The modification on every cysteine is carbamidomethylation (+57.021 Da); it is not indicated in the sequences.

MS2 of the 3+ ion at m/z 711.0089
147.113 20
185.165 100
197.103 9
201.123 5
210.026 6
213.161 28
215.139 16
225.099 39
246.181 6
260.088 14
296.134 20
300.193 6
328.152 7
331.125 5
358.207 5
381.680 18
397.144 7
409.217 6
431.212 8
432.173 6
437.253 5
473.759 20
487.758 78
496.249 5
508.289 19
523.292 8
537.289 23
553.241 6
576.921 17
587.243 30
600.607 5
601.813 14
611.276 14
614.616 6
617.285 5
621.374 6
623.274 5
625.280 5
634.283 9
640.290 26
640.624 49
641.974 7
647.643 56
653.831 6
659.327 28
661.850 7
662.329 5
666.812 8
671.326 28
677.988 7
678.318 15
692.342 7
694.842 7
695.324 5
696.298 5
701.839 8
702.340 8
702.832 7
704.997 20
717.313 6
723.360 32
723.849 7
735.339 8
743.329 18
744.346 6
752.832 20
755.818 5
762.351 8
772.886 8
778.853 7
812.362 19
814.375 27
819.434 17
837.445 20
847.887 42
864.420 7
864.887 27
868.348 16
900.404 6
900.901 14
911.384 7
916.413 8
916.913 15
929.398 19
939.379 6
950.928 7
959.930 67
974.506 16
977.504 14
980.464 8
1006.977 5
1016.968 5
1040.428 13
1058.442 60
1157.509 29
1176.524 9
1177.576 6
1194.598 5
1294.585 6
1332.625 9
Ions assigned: 185.165 = a2, 197.103 = internal SH-CO, 201.123 = internal IS, 213.161 = b2, 225.099 = internal SH, 260.088 = internal SGD, 296.134 = internal SHA, 300.193 = b3, 331.125 = internal SGDA, 409.217 = internal ISHA, 432.173 = y5-H2O, 437.253 = b4, 487.758 = b9++, 508.289 = b5, 537.289 = b10++, 587.243 = y6, 601.813 = b11++, 611.276 = y18+++, 621.374 = b6, 640.290 = y19+++, 640.624 = y19+++ M+1, 659.327 = b12++, 677.988 = y20+++, 678.318 = y20+++ M+1, 694.842 = b13++, 704.997 = precursor-H2O+++, 723.360 = b14++, 743.329 = y8, 755.818 = y15++, 772.886 = b15++, 812.362 = y16++, 814.375 = y9, 819.434 = b8-H2O, 837.445 = b8, 847.887 = y17++, 911.384 = y10-H2O, 916.413 = y18++, 916.913 = y18++ M+1, 929.398 = y10, 950.928 = y19-H2O++, 959.930 = y19++, 974.506 = b9, 1040.428 = y11-H2O, 1058.442 = y11, 1157.509 = y12, 1294.585 = y13
Sequence: VISHAISEHVEDAGVHSGDAT (99%)
Modifications: none
Share of listed intensity explained: 65%
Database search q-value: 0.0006
Neutral mass: 2130.005 Da
Termini: one end was not made by the enzyme

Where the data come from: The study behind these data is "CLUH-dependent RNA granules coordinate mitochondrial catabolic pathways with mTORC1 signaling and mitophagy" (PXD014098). The sample was obtained from Mus musculus. Conditions of this sample: material: primary hepatocytes; genotype: liver-specific Cluh knockout. enzyme=trypsin. Precursors were fragmented using HCD; instrument: Q Exactive.